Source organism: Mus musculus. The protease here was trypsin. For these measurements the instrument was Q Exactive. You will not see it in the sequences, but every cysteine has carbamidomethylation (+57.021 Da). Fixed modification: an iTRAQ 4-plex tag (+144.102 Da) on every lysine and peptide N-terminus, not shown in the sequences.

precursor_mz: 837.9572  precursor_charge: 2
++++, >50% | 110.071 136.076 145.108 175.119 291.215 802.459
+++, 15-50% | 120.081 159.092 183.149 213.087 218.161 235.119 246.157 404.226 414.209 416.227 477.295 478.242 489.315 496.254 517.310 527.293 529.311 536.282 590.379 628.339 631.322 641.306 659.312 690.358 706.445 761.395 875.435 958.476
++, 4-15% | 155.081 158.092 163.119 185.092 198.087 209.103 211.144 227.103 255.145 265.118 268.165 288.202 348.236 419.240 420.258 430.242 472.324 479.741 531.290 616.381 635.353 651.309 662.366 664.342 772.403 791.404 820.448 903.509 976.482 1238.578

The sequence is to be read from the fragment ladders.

Neutral precursor mass: 1673.900 Da, from m/z 837.9572 at charge 2+.

From the C-terminus, the y series, with water plus one proton (19.018) as its origin:
y1 291.215: +272.197 = K(+144.10)
y2 477.295: +186.080 = W
y3 590.379: +113.084 = L/I
y5 802.459: +212.080 = a mass that would fit D + P
y6 903.509: +101.050 = T
Delta mass, final y ion to intact peptide (MH+): 771.40 = a gap of unknown composition

With a proton (1.007) as the starting point, the b ladder from the N-terminus reads:
b1 246.157: +245.150 = T with the terminal +144.10
b3 496.254: +250.097 = a mass that would fit S + Y
b4 659.312: +163.058 = Y
b5 772.403: +113.091 = L/I

Partial sequence: T[250.097]YLT[212.080]LWK. L is written for L/I.

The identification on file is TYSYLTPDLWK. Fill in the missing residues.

250.097 = YS (calculated 250.095)
212.080 = PD (calculated 212.080)
The peptide's calculated mass is 1673.891 Da.

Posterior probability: 0.90
Peak identities:
136.076: immonium Y
291.215: y1+
145.108: tag ion
802.459: y5+
477.295: y2+
478.242: b3-H2O+
590.379: y3+
218.161: a1+
159.092: immonium W
641.306: b4-H2O+
246.157: b1+
496.254: b3+
631.322: a4+
659.312: b4+
772.403: b5+
903.509: y6+